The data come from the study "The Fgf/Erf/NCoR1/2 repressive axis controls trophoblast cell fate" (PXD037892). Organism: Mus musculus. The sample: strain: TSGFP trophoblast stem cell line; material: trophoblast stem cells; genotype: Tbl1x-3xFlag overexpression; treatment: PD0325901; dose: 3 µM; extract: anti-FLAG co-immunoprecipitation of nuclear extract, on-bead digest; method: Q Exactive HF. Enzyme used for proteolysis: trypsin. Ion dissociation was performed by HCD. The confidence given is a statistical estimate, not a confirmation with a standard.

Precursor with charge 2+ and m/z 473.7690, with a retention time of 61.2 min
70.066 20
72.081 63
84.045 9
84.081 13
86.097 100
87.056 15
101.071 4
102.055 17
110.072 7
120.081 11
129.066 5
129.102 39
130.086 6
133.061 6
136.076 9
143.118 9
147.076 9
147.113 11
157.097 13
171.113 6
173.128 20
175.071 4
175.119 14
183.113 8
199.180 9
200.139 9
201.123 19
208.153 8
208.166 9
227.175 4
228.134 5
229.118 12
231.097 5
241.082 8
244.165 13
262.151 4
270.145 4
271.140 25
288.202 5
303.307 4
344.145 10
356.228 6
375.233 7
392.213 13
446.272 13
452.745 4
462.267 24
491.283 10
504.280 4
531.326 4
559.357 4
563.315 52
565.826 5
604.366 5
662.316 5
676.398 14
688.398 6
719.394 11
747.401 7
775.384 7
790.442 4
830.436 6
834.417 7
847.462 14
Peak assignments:
- 175.119: y1
- 262.151: y2
- 375.233: y3
- 462.267: y4
- 563.315: y5
- 676.398: y6
- 790.442: y7
- 847.462: y8
- 157.097: b2
- 271.140: b3
- 830.436: y8-NH3
- 129.102: a2
- 173.128: int SL-CO
- 183.113: int SL-H2O
- 200.139: int NL-CO
- 201.123: int SL
- 228.134: int NL
- 72.081: immonium V
- 86.097: immonium L/I
- 87.056: immonium N
Putative peptide: VGNLTSLSR
Chance of being right: 99%
Next best: nothing close
Formula: C39H71N13O14; Monoisotopic mass: 945.5243 Da; Error: -0.9 ppm; Bond coverage: 8 of 8; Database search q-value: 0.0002; Protein match: Nuclear exosome regulator NRDE2 (Nrde2, Q80XC6); Residues: 33-41; Organism: Mus musculus; Stretches of unproven order: none
Another precursor seems to contribute: LDDLVSTGK [z=2] - y1 147.113, b2 229.118, b3 344.145, y4 392.213, y5 491.283, y6 604.366, y7 719.394, y8 834.417